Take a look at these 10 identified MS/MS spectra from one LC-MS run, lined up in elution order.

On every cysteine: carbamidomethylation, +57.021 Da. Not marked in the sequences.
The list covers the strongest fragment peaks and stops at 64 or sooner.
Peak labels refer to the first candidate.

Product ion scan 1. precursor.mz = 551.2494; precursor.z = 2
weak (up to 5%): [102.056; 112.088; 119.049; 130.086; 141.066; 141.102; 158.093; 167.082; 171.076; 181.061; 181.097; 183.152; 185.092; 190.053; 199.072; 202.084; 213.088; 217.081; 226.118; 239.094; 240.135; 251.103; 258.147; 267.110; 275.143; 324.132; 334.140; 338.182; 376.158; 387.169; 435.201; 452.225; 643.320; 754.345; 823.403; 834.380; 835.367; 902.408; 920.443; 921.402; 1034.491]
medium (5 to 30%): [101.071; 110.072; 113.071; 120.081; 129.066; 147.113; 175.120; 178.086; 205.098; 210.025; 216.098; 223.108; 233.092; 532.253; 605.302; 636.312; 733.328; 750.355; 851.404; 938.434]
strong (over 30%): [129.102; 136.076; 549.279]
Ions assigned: 175.120 is y1 +R, 338.182 is y2 +Y, 452.225 is y3 +N, 549.279 is y4 +P, 275.143 is y4++, 636.312 is y5 +S, 750.355 is y6 +N, 851.404 is y7 +T, 938.434 is y8 +S, 251.103 is b2 +YS, 158.093 is y1-NH3, 435.201 is y3-NH3, 532.253 is y4-NH3, 733.328 is y6-NH3, 834.380 is y7-NH3, 921.402 is y8-NH3, 233.092 is b2-H2O, 334.140 is b3-H2O, 223.108 is a2, 167.082 is internal SP-H2O, 185.092 is internal SP, 202.084 is internal NS, 216.098 is internal TN, 112.088 is imm(R-NH3), 136.076 is imm(Y)
Proposed peptides:
1. YSTNSPNYR 99%
Modified residues: none
Formula: C47H68N14O17
Protein's organism: Homo sapiens
Measured neutral mass: 1100.484 Da

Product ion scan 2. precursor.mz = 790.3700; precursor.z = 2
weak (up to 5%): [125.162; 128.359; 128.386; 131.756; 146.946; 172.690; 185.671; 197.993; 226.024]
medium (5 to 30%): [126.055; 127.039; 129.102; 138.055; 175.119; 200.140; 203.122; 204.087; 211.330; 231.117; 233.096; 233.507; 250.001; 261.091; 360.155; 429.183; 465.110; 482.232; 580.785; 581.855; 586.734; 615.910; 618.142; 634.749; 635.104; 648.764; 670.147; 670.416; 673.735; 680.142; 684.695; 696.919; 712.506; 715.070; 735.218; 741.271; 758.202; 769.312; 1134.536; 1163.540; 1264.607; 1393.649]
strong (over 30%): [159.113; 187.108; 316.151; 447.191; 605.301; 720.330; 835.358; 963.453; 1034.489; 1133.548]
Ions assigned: 175.119 is y1 +R, 605.301 is y6, 720.330 is y7 +D, 835.358 is y8 +D, 963.453 is y9 +K, 482.232 is y9++, 1034.489 is y10 +A, 1133.548 is y11 +V, 1264.607 is y12 +M, 1393.649 is y13 +E, 187.108 is b2 +SV, 316.151 is b3 +E, 447.191 is b4 +M, 429.183 is b4-H2O, 159.113 is a2, 200.140 is internal AK, 203.122 is internal MV-CO, 231.117 is internal MV, 233.096 is internal EM-CO, 261.091 is internal EM
Proposed peptides:
1. SVEMVAKDDGSGQTR 99%
Modified residues: none
Formula: C62H106N20O26S
Protein's organism: Homo sapiens
Measured neutral mass: 1578.725 Da

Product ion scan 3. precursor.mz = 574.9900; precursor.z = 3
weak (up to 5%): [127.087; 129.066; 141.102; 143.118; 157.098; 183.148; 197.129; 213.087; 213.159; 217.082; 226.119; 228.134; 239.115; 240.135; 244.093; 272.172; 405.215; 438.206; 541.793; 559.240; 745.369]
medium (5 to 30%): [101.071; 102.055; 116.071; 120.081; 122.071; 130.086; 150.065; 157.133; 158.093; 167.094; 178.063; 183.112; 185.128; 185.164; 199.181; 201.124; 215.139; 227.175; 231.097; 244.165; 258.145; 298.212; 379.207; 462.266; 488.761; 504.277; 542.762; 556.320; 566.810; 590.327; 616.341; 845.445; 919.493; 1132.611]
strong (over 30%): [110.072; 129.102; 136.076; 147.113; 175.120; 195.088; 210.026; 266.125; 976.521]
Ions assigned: 175.120 is y1 +R, 462.266 is y4 +SLS, 590.327 is y5 +Q, 919.493 is y9, 976.521 is y10 +G, 488.761 is y10++, 1132.611 is y12 +GV, 566.810 is y12++, 616.341 is y13++ +V, 195.088 is b2 +GH, 266.125 is b3 +A, 379.207 is b4 +L, 158.093 is y1-NH3, 845.445 is y8-NH3, 167.094 is a2, 298.212 is internal ALL, 101.071 is imm(Q), 110.072 is imm(H)
Proposed peptides:
1. GHALLVGVGGSGKQSLSR 99%
Modified residues: none
Formula: C73H127N25O23
Protein's organism: Homo sapiens
Measured neutral mass: 1721.948 Da

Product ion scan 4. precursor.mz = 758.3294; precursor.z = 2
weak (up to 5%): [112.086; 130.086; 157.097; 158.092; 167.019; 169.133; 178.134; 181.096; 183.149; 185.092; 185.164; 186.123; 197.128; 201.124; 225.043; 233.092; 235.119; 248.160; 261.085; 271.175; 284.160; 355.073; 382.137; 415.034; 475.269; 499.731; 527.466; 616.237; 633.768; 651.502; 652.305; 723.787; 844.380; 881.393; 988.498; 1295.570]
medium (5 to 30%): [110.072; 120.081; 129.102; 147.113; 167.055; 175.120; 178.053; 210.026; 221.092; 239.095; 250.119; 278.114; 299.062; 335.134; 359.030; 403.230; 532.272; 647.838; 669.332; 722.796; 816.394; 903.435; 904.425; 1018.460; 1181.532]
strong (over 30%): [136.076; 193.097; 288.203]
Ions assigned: 175.120 is y1 +R, 288.203 is y2 +L, 403.230 is y3 +D, 532.272 is y4 +E, 669.332 is y5 +H, 816.394 is y6 +F, 903.435 is y7 +S, 1018.460 is y8 +D, 1181.532 is y9 +Y, 1295.570 is y10 +N, 221.092 is b2 +GY, 335.134 is b3 +N, 158.092 is y1-NH3, 271.175 is y2-NH3, 652.305 is y5-NH3, 193.097 is a2, 250.119 is internal YN-CO, 278.114 is internal YN, 382.137 is internal HED, 110.072 is imm(H), 112.086 is imm(R-NH3), 120.081 is imm(F), 136.076 is imm(Y)
Proposed peptides:
1. GYNYDSFHEDLR 99%
Modified residues: none
Formula: C67H90N18O23
Protein's organism: Homo sapiens
Measured neutral mass: 1514.644 Da

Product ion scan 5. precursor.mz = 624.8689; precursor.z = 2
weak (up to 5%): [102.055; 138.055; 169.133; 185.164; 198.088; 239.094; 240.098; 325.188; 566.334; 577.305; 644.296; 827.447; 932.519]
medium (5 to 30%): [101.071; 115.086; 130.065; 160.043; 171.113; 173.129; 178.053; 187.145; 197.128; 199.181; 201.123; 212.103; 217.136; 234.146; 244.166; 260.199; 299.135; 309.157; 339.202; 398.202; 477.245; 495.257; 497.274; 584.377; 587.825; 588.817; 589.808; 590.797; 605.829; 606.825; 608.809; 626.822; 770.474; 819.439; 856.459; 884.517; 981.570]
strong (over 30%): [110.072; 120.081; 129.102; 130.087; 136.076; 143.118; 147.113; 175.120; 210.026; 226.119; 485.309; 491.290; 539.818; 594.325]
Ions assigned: 147.113 is y1 +K, 260.199 is y2 +L, 485.309 is y4 +PQ, 584.377 is y5 +V, 770.474 is y7 +SV, 884.517 is y8 +N, 981.570 is y9 +P, 491.290 is y9++, 539.818 is y10++ +P, 171.113 is b2 +GL, 129.102 is y1-H2O, 130.087 is y1-NH3, 143.118 is a2, 299.135 is internal PNS, 309.157 is internal PPN, 325.188 is internal VPQ, 339.202 is internal PQL, 398.202 is internal PNSV, 495.257 is internal PPNSV, 497.274 is internal PNSVV, 594.325 is internal PPNSVV, 101.071 is imm(Q)
Proposed peptides:
1. GLPPNSVVPQLK 99%
Modified residues: none
Formula: C57H97N15O16
Protein's organism: Homo sapiens
Measured neutral mass: 1247.723 Da

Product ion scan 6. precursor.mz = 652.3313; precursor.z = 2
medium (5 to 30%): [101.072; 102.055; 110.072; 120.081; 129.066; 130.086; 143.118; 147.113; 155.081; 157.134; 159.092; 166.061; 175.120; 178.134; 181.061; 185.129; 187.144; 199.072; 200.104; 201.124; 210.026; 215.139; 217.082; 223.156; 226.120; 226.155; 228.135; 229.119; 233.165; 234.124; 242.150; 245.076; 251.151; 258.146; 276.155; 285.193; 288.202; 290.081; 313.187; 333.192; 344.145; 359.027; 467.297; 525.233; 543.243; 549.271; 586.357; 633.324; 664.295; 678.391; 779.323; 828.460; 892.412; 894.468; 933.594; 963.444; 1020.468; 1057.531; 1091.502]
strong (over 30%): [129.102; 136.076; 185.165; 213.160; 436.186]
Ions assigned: 147.113 is y1 +K, 276.155 is y2 +E, 436.186 is y3 +C, 549.271 is y4 +I, 664.295 is y5 +D, 779.323 is y6 +N[Deamidated], 892.412 is y7 +L, 963.444 is y8 +A, 1020.468 is y9 +G, 1091.502 is y10 +A, 213.160 is b2 +VL, 129.102 is y1-H2O, 130.086 is y1-NH3, 258.146 is y2-H2O, 185.165 is a2, 200.104 is internal AGA, 242.150 is internal LAG, 313.187 is internal LAGA, 344.145 is internal LN[Deamidated]D, 102.055 is imm(E)
Proposed peptides:
1. VLAGALN[Deamidated]DICEK 99%
Modified residues: deamidation on N7
Formula: C55H94N14O20S
Protein's organism: Homo sapiens
Measured neutral mass: 1302.648 Da

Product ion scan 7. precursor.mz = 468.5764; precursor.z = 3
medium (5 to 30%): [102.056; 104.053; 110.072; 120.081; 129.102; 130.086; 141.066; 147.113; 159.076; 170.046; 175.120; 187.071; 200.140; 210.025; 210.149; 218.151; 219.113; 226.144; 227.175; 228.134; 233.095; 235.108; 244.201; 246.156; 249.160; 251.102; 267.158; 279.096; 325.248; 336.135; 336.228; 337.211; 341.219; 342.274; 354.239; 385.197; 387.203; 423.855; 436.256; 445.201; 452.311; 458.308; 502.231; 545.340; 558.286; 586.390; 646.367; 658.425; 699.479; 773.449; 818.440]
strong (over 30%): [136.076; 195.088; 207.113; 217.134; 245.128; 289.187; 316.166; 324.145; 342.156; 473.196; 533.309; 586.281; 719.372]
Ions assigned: 147.113 is y1 +K, 218.151 is y2 +A, 289.187 is y3 +A, 436.256 is y4 +F, 533.309 is y5 +P, 267.158 is y5++, 719.372 is y7 +GE, 818.440 is y8 +V, 195.088 is b2 +HG, 342.156 is b3 +F, 473.196 is b4 +M, 586.281 is b5 +L, 129.102 is y1-H2O, 130.086 is y1-NH3, 200.140 is y2-H2O, 324.145 is b3-H2O, 445.201 is a4, 558.286 is a5, 159.076 is internal GE-CO, 187.071 is internal GE, 217.134 is internal PF-CO, 219.113 is internal FA, 245.128 is internal PF, 316.166 is internal PFA, 336.135 is internal GFM, 387.203 is internal PFAA, 102.056 is imm(E), 104.053 is imm(M), 110.072 is imm(H), 120.081 is imm(F)
Proposed peptides:
1. HGFMLVGEPFAAK 99%
Modified residues: none
Formula: C66H98N16O16S
Protein's organism: Homo sapiens
Measured neutral mass: 1402.707 Da

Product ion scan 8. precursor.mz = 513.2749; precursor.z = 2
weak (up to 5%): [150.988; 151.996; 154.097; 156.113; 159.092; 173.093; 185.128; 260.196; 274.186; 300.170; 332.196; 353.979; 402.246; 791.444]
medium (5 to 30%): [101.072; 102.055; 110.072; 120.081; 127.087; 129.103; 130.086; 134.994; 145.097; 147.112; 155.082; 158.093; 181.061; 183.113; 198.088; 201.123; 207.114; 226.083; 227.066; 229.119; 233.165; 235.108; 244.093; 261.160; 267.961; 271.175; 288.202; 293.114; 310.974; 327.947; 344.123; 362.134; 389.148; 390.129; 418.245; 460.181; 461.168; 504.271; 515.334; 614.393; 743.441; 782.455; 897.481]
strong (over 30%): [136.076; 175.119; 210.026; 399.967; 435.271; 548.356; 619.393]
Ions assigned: 175.119 is y1 +R, 288.202 is y2 +L, 435.271 is y3 +F, 548.356 is y4 +L, 619.393 is y5 +A, 782.455 is y6 +Y, 897.481 is y7 +D, 244.093 is b2 +QD, 158.093 is y1-NH3, 271.175 is y2-NH3, 418.245 is y3-NH3, 226.083 is b2-H2O, 227.066 is b2-NH3, 389.148 is b3-H2O, 390.129 is b3-NH3, 460.181 is b4-H2O, 461.168 is b4-NH3, 101.072 is a1, 504.271 is p-H2O++, 185.128 is internal AL, 207.114 is internal YA-CO, 233.165 is internal LF-CO, 235.108 is internal YA, 261.160 is internal LF, 332.196 is internal ALF, 120.081 is imm(F), 136.076 is imm(Y)
Proposed peptides:
1. QDYALFLR 99%
Modified residues: none
Formula: C48H72N12O13
Protein's organism: Homo sapiens
Measured neutral mass: 1024.535 Da

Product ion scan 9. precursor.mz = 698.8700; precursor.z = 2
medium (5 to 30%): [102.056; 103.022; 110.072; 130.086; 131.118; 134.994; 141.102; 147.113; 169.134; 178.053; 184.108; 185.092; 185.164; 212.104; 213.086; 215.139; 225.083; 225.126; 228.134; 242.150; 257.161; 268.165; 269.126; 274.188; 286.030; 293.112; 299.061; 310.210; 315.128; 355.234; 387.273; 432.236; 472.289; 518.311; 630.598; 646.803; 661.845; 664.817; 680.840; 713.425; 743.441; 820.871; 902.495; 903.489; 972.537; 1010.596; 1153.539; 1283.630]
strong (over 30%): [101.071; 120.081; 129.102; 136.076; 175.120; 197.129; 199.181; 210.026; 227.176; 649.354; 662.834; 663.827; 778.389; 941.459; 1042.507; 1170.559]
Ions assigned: 175.120 is y1 +R, 274.188 is y2 +V, 387.273 is y3 +I, 518.311 is y4 +M, 649.354 is y5 +M, 778.389 is y6 +E, 941.459 is y7 +Y, 1042.507 is y8 +T, 1170.559 is y9 +Q, 1283.630 is y10 +I, 227.176 is b2 +II, 355.234 is b3 +Q, 257.161 is y2-NH3, 1153.539 is y9-NH3, 199.181 is a2, 242.150 is internal IQ, 293.112 is internal YE, 101.071 is imm(Q), 102.056 is imm(E), 136.076 is imm(Y)
Proposed peptides:
1. IIQTYEMMIVR 99%
Modified residues: none
Formula: C62H105N15O17S2
Protein's organism: Homo sapiens
Measured neutral mass: 1395.725 Da

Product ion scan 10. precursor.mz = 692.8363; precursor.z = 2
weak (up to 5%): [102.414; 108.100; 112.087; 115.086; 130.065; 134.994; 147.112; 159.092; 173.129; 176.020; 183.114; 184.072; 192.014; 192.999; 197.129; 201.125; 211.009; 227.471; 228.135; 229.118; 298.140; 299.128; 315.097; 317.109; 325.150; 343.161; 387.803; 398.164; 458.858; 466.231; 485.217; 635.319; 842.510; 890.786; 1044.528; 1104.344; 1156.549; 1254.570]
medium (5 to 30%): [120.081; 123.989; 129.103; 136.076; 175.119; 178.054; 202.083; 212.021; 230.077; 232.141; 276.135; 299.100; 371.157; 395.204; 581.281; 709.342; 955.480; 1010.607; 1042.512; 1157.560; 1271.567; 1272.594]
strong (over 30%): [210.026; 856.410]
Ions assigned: 175.119 is y1 +R, 232.141 is y2 +G, 395.204 is y3 +Y, 581.281 is y4 +W, 709.342 is y5 +Q, 856.410 is y6 +F, 955.480 is y7 +V, 1042.512 is y8 +S, 1156.549 is y9 +N, 229.118 is b2 +LN[Deamidated], 343.161 is b3 +N, 325.150 is b3-H2O, 201.125 is a2, 299.100 is internal N[Deamidated]NS-H2O, 317.109 is internal N[Deamidated]NS, 112.087 is imm(R-NH3), 120.081 is imm(F), 136.076 is imm(Y), 159.092 is imm(W)
Proposed peptides:
1. LN[Deamidated]NSVFQWYGR 98%
Modified residues: deamidation on N2
Formula: C64H89N17O18
Protein's organism: Homo sapiens
Measured neutral mass: 1383.658 Da

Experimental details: This one is from Homo sapiens. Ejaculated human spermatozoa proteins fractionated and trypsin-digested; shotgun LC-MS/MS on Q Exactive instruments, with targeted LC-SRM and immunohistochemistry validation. Conditions of this sample: material: ejaculated spermatozoa. The peptides result from digestion with trypsin. Precursors were fragmented using HCD.